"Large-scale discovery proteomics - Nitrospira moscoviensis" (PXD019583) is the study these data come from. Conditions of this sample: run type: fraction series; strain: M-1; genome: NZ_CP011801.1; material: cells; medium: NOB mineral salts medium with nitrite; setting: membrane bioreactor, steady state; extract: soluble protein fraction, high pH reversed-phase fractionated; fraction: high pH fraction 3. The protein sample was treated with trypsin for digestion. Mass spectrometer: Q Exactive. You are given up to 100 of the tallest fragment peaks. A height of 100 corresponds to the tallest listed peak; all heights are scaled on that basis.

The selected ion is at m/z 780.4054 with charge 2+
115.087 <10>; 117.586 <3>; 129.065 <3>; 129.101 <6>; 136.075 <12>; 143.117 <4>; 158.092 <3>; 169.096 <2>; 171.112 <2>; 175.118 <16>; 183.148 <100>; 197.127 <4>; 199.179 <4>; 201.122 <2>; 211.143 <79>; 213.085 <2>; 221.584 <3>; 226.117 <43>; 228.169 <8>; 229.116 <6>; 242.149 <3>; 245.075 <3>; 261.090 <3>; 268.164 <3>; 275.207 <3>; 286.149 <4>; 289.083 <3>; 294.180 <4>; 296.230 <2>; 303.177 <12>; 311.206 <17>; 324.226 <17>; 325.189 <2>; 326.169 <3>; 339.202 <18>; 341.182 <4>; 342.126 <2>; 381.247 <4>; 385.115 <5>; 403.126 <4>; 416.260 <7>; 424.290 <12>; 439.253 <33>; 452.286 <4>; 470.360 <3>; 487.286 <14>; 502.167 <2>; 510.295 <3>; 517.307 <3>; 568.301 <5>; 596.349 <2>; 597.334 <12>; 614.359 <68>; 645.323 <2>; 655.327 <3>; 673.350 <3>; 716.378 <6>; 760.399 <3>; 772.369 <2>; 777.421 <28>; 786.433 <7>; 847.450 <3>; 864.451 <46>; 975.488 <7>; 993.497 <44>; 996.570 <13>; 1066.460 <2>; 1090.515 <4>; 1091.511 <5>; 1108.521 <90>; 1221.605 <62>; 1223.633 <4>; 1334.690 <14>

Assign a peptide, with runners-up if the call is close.
GAPLLDESYPTIQR (0.99)

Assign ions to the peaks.
| m/z | ion |
|---|---|
| 129.065 | b2 |
| 136.075 | immonium Y |
| 158.092 | y1-NH3 |
| 169.096 | internal AP |
| 175.118 | y1 |
| 183.148 | internal PL-CO |
| 201.122 | internal LD-CO |
| 211.143 | internal PL |
| 226.117 | b3 |
| 229.116 | internal LD |
| 242.149 | internal IQ |
| 245.075 | internal DE |
| 286.149 | y2-NH3 |
| 303.177 | y2 |
| 311.206 | a4 |
| 324.226 | internal PLL |
| 339.202 | b4 |
| 416.260 | y3 |
| 424.290 | a5 |
| 439.253 | internal PLLD |
| 452.286 | b5 |
| 517.307 | y4 |
| 596.349 | y5-H2O |
| 597.334 | y5-NH3 |
| 614.359 | y5 |
| 655.327 | internal PLLDES |
| 716.378 | y12^2 |
| 760.399 | y6-NH3 |
| 777.421 | y6 |
| 864.451 | y7 |
| 975.488 | y8-H2O |
| 993.497 | y8 |
| 1090.515 | y9-H2O |
| 1091.511 | y9-H2O iso1 |
| 1108.521 | y9 |
| 1221.605 | y10 |
| 1334.690 | y11 |

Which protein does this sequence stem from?
Iron-sulfur cluster carrier protein (NITMOv2_0339, A0A0K2G844), residues 273 to 286.